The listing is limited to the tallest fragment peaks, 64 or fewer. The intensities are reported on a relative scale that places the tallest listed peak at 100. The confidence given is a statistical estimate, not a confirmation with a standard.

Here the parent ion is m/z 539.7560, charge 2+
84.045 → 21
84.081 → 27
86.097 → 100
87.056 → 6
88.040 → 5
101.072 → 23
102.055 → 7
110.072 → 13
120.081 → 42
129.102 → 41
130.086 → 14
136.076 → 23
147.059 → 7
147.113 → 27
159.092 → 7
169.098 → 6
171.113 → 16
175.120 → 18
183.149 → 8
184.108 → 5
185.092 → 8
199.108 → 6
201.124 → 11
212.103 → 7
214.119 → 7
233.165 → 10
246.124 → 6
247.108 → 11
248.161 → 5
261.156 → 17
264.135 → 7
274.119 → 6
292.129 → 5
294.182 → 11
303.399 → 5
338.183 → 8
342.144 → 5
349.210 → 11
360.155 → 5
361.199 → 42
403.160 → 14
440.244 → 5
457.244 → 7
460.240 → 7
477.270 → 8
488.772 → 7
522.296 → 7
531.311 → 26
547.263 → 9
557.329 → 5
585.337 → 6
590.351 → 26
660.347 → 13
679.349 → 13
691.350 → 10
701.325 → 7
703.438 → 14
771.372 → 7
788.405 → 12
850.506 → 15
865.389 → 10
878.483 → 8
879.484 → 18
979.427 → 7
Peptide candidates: {"VNC[Propionamide]SFYFK": 0.99}
Molecular formula: C51H71N11O13S
Precursor error: +1.9 ppm
Share of listed intensity explained: 26%
Observed mass: 1077.497 Da
Order not fixed by the main ion series: S4-F5
Peak assignments:
84.045 → 21 <unknown>
84.081 → 27 <immonium K-NH3>
86.097 → 100 <unknown>
87.056 → 6 <immonium N>
88.040 → 5 <unknown>
101.072 → 23 <unknown>
102.055 → 7 <unknown>
110.072 → 13 <unknown>
120.081 → 42 <immonium F>
129.102 → 41 <y1-H2O>
130.086 → 14 <y1-NH3>
136.076 → 23 <immonium Y>
147.059 → 7 <unknown>
147.113 → 27 <y1>
159.092 → 7 <unknown>
169.098 → 6 <unknown>
171.113 → 16 <unknown>
175.120 → 18 <unknown>
183.149 → 8 <unknown>
184.108 → 5 <unknown>
185.092 → 8 <unknown>
199.108 → 6 <unknown>
201.124 → 11 <unknown>
212.103 → 7 <unknown>
214.119 → 7 <b2>
233.165 → 10 <unknown>
246.124 → 6 <unknown>
247.108 → 11 <unknown>
248.161 → 5 <unknown>
261.156 → 17 <unknown>
264.135 → 7 <unknown>
274.119 → 6 <unknown>
292.129 → 5 <unknown>
294.182 → 11 <y2>
303.399 → 5 <unknown>
338.183 → 8 <unknown>
342.144 → 5 <unknown>
349.210 → 11 <unknown>
360.155 → 5 <unknown>
361.199 → 42 <unknown>
403.160 → 14 <unknown>
440.244 → 5 <unknown>
457.244 → 7 <y3>
460.240 → 7 <unknown>
477.270 → 8 <unknown>
488.772 → 7 <unknown>
522.296 → 7 <unknown>
531.311 → 26 <unknown>
547.263 → 9 <unknown>
557.329 → 5 <unknown>
585.337 → 6 <unknown>
590.351 → 26 <unknown>
660.347 → 13 <unknown>
679.349 → 13 <unknown>
691.350 → 10 <y5>
701.325 → 7 <unknown>
703.438 → 14 <unknown>
771.372 → 7 <unknown>
788.405 → 12 <unknown>
850.506 → 15 <unknown>
865.389 → 10 <y6>
878.483 → 8 <unknown>
879.484 → 18 <unknown>
979.427 → 7 <y7>

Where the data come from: Organism(s): Homo sapiens. Proteins were subjected to digestion with trypsin. Acquisition: HCD on Q Exactive HF.